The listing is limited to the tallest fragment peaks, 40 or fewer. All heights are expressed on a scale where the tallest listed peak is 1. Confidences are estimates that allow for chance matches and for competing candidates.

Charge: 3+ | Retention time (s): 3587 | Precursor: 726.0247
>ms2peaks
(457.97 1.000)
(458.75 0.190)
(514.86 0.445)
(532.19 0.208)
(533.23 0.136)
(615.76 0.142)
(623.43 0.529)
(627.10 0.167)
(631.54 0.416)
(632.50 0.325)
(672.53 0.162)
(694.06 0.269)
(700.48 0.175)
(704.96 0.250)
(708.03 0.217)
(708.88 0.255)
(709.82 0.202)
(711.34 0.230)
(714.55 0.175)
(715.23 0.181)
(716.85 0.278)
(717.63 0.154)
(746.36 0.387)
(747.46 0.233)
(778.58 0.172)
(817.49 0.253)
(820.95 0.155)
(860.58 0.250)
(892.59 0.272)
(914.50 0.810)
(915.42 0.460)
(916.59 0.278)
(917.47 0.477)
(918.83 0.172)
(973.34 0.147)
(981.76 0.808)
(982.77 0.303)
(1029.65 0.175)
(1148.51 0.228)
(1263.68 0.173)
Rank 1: TLENGGKDWFNPADVEVER
Assignment confidence: firm
Modifications: none
Elemental formula: C95H142N26O33
Calculated monoisotopic mass: 2175.0233 Da
Mass error: +13.3 ppm
Share of listed intensity explained: 46%
Marked peaks: [(532.19, "y4"), (746.36, "y6 +DV"), (817.49, "y7 +A"), (914.50, "y8 +P"), (514.86, "y9(2+) +N"), (981.76, "y17(2+)"), (700.48, "b7"), (1148.51, "b10 +DWF"), (457.97, "y8(2+) or b4"), (631.54, "y5 or b11(2+)"), (747.46, "y6 iso1"), (915.42, "y8 iso1")]

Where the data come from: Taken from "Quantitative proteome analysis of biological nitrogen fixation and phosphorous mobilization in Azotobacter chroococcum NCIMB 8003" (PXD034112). Label-free quantitative proteomics of the free-living diazotroph Azotobacter chroococcum grown under nitrogen-fixing (diazotrophic) and/or phosphorus-mobilizing conditions. Cells were sampled at matched growth and consumption rates to compare proteome changes between conditions. The dataset was later reanalysed to test how statistical methods affect functional enrichment. Experimental condition: organism: Azotobacter chroococcum; strain: NCIMB 8003; material: cells. Digestion enzyme: trypsin. The mass spectrometer used was Orbitrap Fusion, with CID as the fragmentation method. Fragment tolerance: 0.5 m/z.